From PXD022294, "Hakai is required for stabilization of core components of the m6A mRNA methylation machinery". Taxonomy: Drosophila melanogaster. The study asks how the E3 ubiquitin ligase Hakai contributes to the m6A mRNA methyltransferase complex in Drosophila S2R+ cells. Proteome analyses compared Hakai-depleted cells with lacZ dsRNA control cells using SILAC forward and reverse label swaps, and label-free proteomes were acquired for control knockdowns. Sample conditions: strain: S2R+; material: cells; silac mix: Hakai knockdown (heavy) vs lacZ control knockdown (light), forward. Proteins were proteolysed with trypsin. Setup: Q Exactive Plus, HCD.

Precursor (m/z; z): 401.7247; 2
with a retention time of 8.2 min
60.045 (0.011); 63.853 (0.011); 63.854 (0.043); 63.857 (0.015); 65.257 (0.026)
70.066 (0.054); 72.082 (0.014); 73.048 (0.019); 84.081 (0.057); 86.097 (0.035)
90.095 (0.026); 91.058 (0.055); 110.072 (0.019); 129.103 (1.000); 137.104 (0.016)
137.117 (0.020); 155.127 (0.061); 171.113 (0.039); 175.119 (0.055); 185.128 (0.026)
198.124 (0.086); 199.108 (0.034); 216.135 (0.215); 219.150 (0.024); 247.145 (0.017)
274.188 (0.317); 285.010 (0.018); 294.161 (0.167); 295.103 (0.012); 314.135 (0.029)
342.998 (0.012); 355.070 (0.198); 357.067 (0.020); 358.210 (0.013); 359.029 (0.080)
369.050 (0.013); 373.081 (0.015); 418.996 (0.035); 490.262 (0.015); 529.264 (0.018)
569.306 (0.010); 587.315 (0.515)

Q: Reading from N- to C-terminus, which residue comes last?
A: That is arginine (R).

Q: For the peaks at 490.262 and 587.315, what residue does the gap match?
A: Spacing 97.053 -> proline (P), residue mass 97.053.

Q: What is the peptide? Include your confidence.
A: SKPTDVR [98%]

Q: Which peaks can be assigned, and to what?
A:
60.045,a1
70.066,imm P
72.082,imm V
84.081,imm K-NH3
175.119,y1
198.124,b2-H2O
199.108,b2-NH3
216.135,b2
274.188,y2
294.161,y5^2
314.135,int(PTD)
358.210,y6^2
490.262,y4
529.264,b5
569.306,y5-H2O
587.315,y5

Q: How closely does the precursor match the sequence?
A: With a calculated m/z of 401.7245, the error comes to +0.5 ppm.

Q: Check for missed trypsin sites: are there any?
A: Count: 0.

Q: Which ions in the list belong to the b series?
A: b2 and b5.

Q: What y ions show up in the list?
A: y1, y2, y4, y5 and y6.